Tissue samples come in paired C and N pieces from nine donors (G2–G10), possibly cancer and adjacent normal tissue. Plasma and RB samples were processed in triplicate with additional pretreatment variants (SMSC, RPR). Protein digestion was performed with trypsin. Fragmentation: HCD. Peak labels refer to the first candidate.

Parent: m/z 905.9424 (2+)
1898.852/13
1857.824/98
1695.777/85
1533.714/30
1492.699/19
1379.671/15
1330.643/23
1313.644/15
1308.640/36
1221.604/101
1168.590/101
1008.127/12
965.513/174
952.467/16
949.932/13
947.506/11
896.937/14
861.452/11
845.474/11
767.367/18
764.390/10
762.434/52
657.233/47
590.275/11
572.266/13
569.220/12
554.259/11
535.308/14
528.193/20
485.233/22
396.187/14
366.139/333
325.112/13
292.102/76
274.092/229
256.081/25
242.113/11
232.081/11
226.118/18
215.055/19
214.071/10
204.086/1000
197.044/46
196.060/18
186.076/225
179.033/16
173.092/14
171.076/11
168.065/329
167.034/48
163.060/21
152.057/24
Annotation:
mz,ion
764.390,y7
952.467,y9
1221.604,y12
1308.640,y13
1379.671,y14
173.092,b2
590.275,b7
226.118,b3-H2O
485.233,b6-H2O
572.266,b7-H2O
896.937,parent-H2O^2+
Interpretation: ATASTASPATTSTAQSTTR, probability 90%
PTMs: none; Precursor error: -0.1 ppm; Bonds covered: 6 of 18; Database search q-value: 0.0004; Neutral mass: 1809.870 Da